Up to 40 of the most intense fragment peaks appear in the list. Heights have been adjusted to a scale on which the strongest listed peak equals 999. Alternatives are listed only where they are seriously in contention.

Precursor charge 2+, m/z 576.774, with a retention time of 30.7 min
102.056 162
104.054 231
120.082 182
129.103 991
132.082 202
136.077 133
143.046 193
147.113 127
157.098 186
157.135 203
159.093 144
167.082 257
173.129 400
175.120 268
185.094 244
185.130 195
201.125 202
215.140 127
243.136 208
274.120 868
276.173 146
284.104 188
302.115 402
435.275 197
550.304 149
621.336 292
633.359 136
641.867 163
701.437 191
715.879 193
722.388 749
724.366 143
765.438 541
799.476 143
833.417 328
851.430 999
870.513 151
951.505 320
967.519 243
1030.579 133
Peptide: DWETADFIR
ID confidence: very high, 99%
Competing matches: none
Modifications: none; Chemical formula: C52H73N13O17; Share of listed intensity explained: 43%; Backbone bonds with an ion: 6 of 8; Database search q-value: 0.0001; From protein: Cysteine--tRNA ligase (cysS, A0A8S0WEF5); Protein positions: 471-479; Protein's organism: Acididesulfobacillus acetoxydans; Precursor neutral mass: 1151.533 Da
What each peak is:
* 102.056 = immonium E
* 120.082 = immonium F
* 159.093 = immonium W
* 175.120 = y1
* 274.120 = a2
* 284.104 = b2-H2O
* 302.115 = b2
* 435.275 = y3
* 550.304 = y4
* 621.336 = y5
* 722.388 = y6
* 833.417 = y7-H2O
* 851.430 = y7

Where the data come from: The sample was obtained from Acididesulfobacillus acetoxydans. Experimental condition: strain: DSM 29876; material: cells; medium: anoxic basal medium with glycerol and yeast extract; time: mid-exponential phase; treatment: nitrate as electron acceptor (20 mM nitrate). Digest: trypsin. MS instrument: Orbitrap Exploris 480 | fragmentation: HCD.